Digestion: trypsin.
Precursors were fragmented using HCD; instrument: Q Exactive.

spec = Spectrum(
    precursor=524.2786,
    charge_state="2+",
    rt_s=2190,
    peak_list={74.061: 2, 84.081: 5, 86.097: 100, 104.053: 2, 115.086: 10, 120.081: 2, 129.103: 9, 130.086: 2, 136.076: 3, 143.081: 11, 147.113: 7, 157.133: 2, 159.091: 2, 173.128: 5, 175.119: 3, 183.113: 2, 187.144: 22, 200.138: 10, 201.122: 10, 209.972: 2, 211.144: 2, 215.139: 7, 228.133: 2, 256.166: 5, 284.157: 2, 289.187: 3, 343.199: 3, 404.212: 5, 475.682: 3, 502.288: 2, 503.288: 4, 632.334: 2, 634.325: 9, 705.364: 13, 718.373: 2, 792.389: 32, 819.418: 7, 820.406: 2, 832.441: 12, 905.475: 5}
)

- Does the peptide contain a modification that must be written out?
  None.

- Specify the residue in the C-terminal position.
  Lysine (K).

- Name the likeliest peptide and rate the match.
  {"AAISAMVDAAK": "99%"}

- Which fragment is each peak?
  immonium L/I	86.097
y_8+	792.389
y_7+	705.364
b_2+	143.081
a_2+	115.086
y_2-NH3+	201.122
y_2-H2O+	200.138
y_6+	634.325
y_1-H2O+	129.103
y_1+	147.113
immonium K-NH3	84.081
y_4+	404.212
b_3+	256.166
y_9+	905.475
y_5+	503.288
y_3+	289.187
b_4+	343.199
y_1-NH3+	130.086
immonium M	104.053